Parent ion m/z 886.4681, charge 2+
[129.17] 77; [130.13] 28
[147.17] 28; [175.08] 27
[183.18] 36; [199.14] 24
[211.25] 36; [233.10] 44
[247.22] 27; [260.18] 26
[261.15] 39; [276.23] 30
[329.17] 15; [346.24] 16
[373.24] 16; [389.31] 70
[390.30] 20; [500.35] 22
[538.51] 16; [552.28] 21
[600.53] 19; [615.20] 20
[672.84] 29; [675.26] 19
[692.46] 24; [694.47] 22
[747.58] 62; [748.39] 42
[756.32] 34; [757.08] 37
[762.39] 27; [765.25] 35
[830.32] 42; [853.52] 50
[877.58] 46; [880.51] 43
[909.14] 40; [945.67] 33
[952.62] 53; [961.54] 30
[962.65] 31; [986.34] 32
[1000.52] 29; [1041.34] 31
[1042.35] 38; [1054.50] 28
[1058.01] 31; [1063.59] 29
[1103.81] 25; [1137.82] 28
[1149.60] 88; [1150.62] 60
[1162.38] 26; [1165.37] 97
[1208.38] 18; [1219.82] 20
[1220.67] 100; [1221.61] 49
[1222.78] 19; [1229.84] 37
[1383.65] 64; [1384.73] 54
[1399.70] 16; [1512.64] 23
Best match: LFQYASTDMDKVLLK
Est. probability: 99%
Formula: C81H130N18O24S | Calculated mass: 1770.9226 Da | Share of listed intensity explained: 41% | Bond coverage: 9 of 14 | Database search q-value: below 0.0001 | Measured neutral mass: 1770.922 Da | Order not shown by the fragments: L1-F2, S6-T7, D8-D10, K11-V12
Ions assigned:
147.17,y1
260.18,y2
373.24,y3
600.53,y5
961.54,y8
1149.60,y10
1220.67,y11
1383.65,y12
756.32,y13(2+)
261.15,b2
389.31,b3
552.28,b4
1399.70,b12
1512.64,b13
129.17,y1-18
233.10,a2
692.46,y12(2+) or b6-18
877.58,precursor-18(2+)
390.30,b3 iso1
1150.62,y10 iso1
1221.61,y11 iso1
1384.73,y12 iso1

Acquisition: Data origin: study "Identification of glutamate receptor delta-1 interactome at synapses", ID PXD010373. The analysed material came from Mus musculus. Sample conditions: strain: Swiss; material: brain synaptic membrane fraction; time: postnatal day 15; extract: immunoprecipitation, on-bead tryptic digest. Proteolytic enzyme: trypsin. The fragmentation method was HCD, and the measurements were made on Orbitrap Fusion Lumos. Expect fragment mass errors of up to 0.5 m/z.